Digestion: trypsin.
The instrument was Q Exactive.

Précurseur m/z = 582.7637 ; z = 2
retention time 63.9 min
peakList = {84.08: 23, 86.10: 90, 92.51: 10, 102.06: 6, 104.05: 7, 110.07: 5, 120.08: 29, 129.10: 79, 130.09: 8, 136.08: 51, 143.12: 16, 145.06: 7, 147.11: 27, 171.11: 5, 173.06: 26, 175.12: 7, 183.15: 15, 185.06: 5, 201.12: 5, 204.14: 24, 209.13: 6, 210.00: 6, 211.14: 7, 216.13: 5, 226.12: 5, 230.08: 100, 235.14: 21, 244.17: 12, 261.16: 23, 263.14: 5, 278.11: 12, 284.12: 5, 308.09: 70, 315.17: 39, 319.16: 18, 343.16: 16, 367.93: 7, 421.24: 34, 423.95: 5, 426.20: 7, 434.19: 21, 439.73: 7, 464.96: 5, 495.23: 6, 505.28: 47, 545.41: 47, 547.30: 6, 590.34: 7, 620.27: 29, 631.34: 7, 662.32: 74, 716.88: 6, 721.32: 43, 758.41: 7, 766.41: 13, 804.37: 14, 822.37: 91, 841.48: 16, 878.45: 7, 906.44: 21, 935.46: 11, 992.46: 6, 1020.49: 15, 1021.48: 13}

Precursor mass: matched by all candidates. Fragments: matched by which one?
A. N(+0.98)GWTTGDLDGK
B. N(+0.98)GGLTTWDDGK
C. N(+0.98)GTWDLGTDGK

The answer is B. How many b and y ions does each candidate match? 5 for A, 12 for B and 5 for C.

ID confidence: secure, 98%
Annotation: 84.08 = immonium K-NH3 | 86.10 = immonium L/I | 129.10 = y1-H2O | 130.09 = y1-NH3 | 145.06 = a2 | 147.11 = y1 | 173.06 = b2 | 204.14 = y2 | 230.08 = b3 | 315.17 = a4 | 319.16 = y3 | 343.16 = b4 | 426.20 = b5-H2O | 434.19 = y4 | 620.27 = y5 | 721.32 = y6 | 822.37 = y7 | 935.46 = y8 | 992.46 = y9